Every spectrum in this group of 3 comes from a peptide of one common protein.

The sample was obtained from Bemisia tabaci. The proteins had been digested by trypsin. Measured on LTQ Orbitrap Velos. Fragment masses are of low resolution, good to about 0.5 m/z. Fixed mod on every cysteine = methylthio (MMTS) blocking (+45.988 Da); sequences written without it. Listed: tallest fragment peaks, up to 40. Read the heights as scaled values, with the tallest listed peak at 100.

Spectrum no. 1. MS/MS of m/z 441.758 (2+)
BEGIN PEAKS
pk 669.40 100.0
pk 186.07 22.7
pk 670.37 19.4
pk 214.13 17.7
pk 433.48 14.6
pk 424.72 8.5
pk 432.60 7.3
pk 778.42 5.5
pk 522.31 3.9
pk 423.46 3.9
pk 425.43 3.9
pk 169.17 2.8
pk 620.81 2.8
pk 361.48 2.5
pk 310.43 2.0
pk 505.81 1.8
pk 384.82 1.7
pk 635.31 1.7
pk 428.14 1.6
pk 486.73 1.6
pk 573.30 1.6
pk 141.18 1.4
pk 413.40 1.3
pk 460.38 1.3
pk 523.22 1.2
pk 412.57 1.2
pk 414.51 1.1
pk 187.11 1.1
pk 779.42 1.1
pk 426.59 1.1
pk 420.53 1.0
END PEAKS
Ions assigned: {"y2 +YK": 310.43, "y3 +L": 423.46, "y4 +V": 522.31, "y5 +F": 669.40, "b2 +NV": 214.13, "b3 +F": 361.48, "a2": 186.07, "y4+i": 523.22, "y5+i": 670.37}
Plausible peptides:
1. NVFVLYK: 99%

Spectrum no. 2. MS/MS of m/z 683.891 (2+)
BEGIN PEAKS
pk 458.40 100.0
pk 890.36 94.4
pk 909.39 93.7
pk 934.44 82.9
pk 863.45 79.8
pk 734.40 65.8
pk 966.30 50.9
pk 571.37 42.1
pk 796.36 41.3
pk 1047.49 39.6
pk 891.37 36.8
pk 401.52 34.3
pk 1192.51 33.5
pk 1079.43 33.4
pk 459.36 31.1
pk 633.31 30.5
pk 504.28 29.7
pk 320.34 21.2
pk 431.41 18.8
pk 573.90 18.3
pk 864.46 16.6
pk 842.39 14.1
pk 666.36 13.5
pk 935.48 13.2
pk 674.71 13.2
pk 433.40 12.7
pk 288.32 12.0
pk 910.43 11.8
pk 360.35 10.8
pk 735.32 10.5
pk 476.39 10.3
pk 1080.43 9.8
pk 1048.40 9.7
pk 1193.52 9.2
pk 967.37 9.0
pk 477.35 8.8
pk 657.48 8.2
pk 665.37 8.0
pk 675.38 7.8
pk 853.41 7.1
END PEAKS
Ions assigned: {"y2 +IR": 288.32, "y3 +L": 401.52, "y4 +G": 458.40, "y5 +I": 571.37, "y6 +Y": 734.40, "y7 +E": 863.45, "y8 +A": 934.44, "y9 +L": 1047.49, "y10^2 +V": 573.90, "b3 +GYV": 320.34, "b4 +L": 433.40, "b5 +A": 504.28, "b6 +E": 633.31, "b7 +Y": 796.36, "b8 +I": 909.39, "b9 +G": 966.30, "b10 +L": 1079.43, "b11 +I": 1192.51, "a5": 476.39, "precursor-18^2": 674.71, "y4+i": 459.36, "y6+i": 735.32, "y7+i": 864.46, "b8+i": 910.43, "y8+i": 935.48, "b9+i": 967.37, "y9+i": 1048.40, "b10+i": 1080.43, "b11+i": 1193.52}
Plausible peptides:
1. GYVLAEYIGLIR: 99%

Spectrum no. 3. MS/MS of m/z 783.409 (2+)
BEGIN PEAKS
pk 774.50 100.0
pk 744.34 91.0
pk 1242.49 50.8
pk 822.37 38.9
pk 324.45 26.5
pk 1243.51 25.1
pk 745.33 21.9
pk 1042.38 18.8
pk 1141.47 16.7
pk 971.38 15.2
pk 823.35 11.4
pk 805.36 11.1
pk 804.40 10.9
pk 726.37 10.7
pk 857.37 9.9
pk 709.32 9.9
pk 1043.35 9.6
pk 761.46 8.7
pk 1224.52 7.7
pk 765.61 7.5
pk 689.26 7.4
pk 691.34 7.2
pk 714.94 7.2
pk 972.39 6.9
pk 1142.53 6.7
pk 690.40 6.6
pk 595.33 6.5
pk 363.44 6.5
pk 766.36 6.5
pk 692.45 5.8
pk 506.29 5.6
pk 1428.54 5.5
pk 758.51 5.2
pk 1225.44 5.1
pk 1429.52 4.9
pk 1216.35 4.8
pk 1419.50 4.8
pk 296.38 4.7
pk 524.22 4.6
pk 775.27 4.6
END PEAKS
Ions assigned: {"y7": 744.34, "y8 +I": 857.37, "y9 +N": 971.38, "y10 +A": 1042.38, "y11 +V": 1141.47, "y12 +T": 1242.49, "y13 +W": 1428.54, "y13^2": 714.94, "b4": 524.22, "b5 +A": 595.33, "b6 +N": 709.32, "b7 +I": 822.37, "b13": 1419.50, "y7-18": 726.37, "y12-18": 1224.52, "b4-18": 506.29, "b6-18": 691.34, "b7-18": 804.40, "b7-17": 805.36, "precursor-18^2": 774.50, "y7+i": 745.33, "b7+i": 823.35, "y9+i": 972.39, "y10+i": 1043.35, "y11+i": 1142.53, "y12-18+i": 1225.44, "y12+i": 1243.51, "y13+i": 1429.52}
Plausible peptides:
1. HWTVANIPGTNVEK: 99%

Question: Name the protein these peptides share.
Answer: Phosphatidylethanolamine-binding protein (BEMITA_LOCUS6517, A0A9P0A6H5).

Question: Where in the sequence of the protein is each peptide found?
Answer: HWTVANIPGTNVEK (128-141), GYVLAEYIGLIR (142-153), NVFVLYK (163-169).

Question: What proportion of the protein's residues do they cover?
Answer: The coverage comes to 33 of 214 residues, or 15%.